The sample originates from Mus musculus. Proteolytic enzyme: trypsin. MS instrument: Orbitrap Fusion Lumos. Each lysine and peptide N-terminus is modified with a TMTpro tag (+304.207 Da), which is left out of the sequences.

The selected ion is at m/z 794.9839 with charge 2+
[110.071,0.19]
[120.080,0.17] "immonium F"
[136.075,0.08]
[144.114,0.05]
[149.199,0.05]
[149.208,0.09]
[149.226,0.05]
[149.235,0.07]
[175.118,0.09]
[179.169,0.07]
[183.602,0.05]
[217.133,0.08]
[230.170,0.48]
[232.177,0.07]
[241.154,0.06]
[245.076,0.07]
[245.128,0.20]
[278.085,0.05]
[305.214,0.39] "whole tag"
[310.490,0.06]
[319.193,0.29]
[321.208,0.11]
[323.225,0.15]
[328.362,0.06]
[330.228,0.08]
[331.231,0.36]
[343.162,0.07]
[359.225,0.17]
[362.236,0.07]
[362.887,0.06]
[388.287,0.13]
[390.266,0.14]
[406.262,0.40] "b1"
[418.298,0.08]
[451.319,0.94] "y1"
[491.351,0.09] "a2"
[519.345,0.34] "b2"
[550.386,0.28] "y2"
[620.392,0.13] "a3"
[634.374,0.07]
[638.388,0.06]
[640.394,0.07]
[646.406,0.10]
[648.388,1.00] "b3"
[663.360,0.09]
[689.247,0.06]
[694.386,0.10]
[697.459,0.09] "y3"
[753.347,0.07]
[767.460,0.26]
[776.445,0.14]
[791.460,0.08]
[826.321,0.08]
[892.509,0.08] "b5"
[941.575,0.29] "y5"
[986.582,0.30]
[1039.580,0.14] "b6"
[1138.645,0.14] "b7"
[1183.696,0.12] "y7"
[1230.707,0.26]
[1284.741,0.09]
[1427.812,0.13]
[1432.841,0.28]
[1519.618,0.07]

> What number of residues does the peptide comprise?
Peptide length = 8 residues.

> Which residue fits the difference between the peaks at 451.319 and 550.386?
Between the peaks lies a gap of 99.067, matching valine (V), for which the residue mass is 99.068.

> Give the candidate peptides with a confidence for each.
{"TLEFPFVK": "98%"}

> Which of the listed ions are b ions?
b1, b2, b3, b5, b6 and b7.

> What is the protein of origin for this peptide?
Structural maintenance of chromosomes flexible hinge domain-containing protein 1 (Smchd1, Q6P5D8), residues 1561 to 1568.

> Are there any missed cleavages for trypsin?
It has none.